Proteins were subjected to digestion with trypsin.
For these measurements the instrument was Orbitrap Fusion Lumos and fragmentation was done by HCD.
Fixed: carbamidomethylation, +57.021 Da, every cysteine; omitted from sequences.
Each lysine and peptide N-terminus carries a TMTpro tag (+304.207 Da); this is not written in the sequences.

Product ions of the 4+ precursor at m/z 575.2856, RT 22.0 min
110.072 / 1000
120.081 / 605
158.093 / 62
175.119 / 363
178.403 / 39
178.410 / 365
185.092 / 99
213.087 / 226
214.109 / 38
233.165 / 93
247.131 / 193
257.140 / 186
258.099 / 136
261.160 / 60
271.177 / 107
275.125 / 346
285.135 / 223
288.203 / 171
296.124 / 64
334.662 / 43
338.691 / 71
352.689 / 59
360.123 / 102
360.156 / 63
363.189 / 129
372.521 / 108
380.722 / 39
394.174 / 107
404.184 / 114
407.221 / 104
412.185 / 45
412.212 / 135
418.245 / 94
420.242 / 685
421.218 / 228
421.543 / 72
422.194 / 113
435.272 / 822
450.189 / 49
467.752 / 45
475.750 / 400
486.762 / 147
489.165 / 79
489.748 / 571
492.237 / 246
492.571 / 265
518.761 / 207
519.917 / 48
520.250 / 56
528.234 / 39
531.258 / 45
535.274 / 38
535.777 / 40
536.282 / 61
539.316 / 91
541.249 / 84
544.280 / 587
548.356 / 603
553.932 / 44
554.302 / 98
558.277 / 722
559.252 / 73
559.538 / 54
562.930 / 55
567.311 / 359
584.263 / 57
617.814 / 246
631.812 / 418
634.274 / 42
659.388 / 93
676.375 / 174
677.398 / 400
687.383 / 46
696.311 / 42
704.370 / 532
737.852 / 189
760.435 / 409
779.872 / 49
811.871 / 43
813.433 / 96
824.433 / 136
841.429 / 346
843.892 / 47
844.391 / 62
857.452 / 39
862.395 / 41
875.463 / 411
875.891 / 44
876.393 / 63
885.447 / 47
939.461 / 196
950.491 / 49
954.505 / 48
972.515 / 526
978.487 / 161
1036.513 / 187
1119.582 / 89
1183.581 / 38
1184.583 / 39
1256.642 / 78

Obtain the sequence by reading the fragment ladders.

Precursor neutral mass is 2297.113 Da (m/z 575.2856, charge state 4+).

Reading the y ions from the C-terminus, with water plus a proton (19.018) as the start:
y1 175.119: +156.101 = R
y2 288.203: +113.084 = L/I
y3 435.272: +147.069 = F
y4 548.356: +113.084 = L/I
y5 677.398: +129.042 = E
y6 824.433: +147.035 = M(+15.99)
y7 939.461: +115.028 = D
y8 1036.513: +97.052 = P
y9 1183.581: +147.068 = F
Intact peptide (MH+) less the final y ion: 1114.54 = an unresolved gap

In the b series, reading runs from the N-terminus and begins at a proton (1.007):
b1 420.242: +419.235 = D with the terminal +304.21
b2 567.311: +147.069 = F
b3 704.370: +137.059 = H
b4 841.429: +137.059 = H
b5 978.487: +137.058 = H

From b 978.487, y 1183.581 and the neutral mass: 137.06 = H

The matched sequence, DFHHHHFPDM(ox)EIFLR, has a theoretical mass of 2297.112 Da. These steps cannot tell L from I.

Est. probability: 99%
What each peak is: 110.07 = immonium H; 120.08 = immonium F; 158.09 = y1-NH3+; 175.12 = y1+; 185.09 = int(PD-CO); 213.09 = int(PD); 233.17 = int(IF-CO); 247.13 = int(HH-CO); 257.14 = int(FH-CO); 261.16 = int(IF); 271.18 = y2-NH3+; 275.13 = int(HH); 285.14 = int(FH); 288.20 = y2+; 352.69 = b3++; 360.12 = int(PDM(ox)); 360.16 = int(FPD); 372.52 = b6+++; 412.19 = int(HHH); 412.21 = b4-H2O++; 418.25 = y3-NH3+; 420.24 = b1+; 421.22 = b4++; 421.54 = b7+++; 422.19 = int(FHH); 435.27 = y3+; 486.76 = y8-CH4SO++; 489.17 = int(PDM(ox)E); 489.75 = b5++; 492.24 = b9+++; 492.57 = b9+++ iso1; 518.76 = y8++; 539.32 = a2+; 541.25 = b10+++; 548.36 = y4+; 558.28 = b6++; 559.25 = int(FHHH); 567.31 = b2+; 584.26 = b11+++; 631.81 = b7++; 659.39 = y5-H2O+; 676.38 = a3+; 677.40 = y5+; 704.37 = b3+; 737.85 = b9++; 760.44 = y6-CH4SO+; 813.43 = a4+; 824.43 = y6+; 841.43 = b4+; 875.46 = y7-CH4SO+; 875.89 = b11++; 876.39 = b11++ iso1; 939.46 = y7+; 950.49 = a5+; 972.52 = y8-CH4SO+; 978.49 = b5+; 1036.51 = y8+; 1119.58 = y9-CH4SO+; 1183.58 = y9+; 1184.58 = y9+ iso1; 1256.64 = y10-CH4SO+